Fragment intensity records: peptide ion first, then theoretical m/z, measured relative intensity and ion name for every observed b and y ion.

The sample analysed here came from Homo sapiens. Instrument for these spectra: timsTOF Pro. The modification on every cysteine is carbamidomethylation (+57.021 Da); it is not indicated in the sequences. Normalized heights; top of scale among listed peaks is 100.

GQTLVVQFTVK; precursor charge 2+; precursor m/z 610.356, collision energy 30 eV
186.087/66 [b2+],287.135/21 [b3+],400.219/58 [b4+],494.297/42 [y4+],
598.356/41 [b6+],622.356/27 [y5+],721.424/74 [y6+],820.493/22 [y7+],
933.577/100 [y8+],1034.625/42 [y9+]

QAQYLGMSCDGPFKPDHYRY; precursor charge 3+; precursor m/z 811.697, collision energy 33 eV
328.162/47 [b3+],425.696/63 [y6++],491.225/19 [b4+],501.246/26 [y3+],
604.309/58 [b5+],638.305/30 [y4+],640.315/100 [y10++],697.828/30 [y11++],
777.843/52 [y12++],821.359/54 [y13++],850.384/33 [y6+],886.880/19 [y14++],
915.390/59 [y15++],971.932/97 [y16++],978.479/19 [y7+],1053.464/61 [y17++],
1117.493/22 [y18++],1153.012/57 [y19++]

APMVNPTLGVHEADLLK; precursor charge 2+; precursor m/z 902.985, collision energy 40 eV
399.206/100 [b4+],513.249/62 [b5+],825.446/59 [y7+],881.455/42 [b9+],
924.515/65 [y8+],980.523/72 [b10+],1195.668/13 [y11+],1292.721/29 [y12+],
1636.873/51 [y15+]

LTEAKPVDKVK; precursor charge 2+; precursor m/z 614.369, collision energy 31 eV
344.182/53 [b3+],374.276/94 [y3+],415.219/70 [b4+],489.303/47 [y4+],
543.314/64 [b5+],588.372/56 [y5+],685.424/100 [y6+],813.519/62 [y7+],
854.462/91 [b8+],884.556/58 [y8+],982.557/100 [b9+],1013.599/30 [y9+],
1081.625/68 [b10+],1114.647/73 [y10+]

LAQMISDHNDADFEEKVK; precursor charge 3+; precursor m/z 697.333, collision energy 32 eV
313.187/12 [b3+],374.276/57 [y3+],447.732/44 [y7++],483.251/86 [y8++],
503.319/79 [y4+],632.361/94 [y5+],666.315/57 [y11++],767.344/67 [y13++],
823.886/92 [y14++],889.407/100 [y15++],894.457/12 [y7+],953.436/85 [y16++],
965.494/44 [y8+],1331.623/26 [y11+]

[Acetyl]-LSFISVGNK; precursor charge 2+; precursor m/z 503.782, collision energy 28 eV
261.156/44 [y2+],390.202/28 [b3+],417.246/8 [y4+],503.286/7 [b4+],
504.278/100 [y5+],617.362/66 [y6+],746.408/69 [b7+]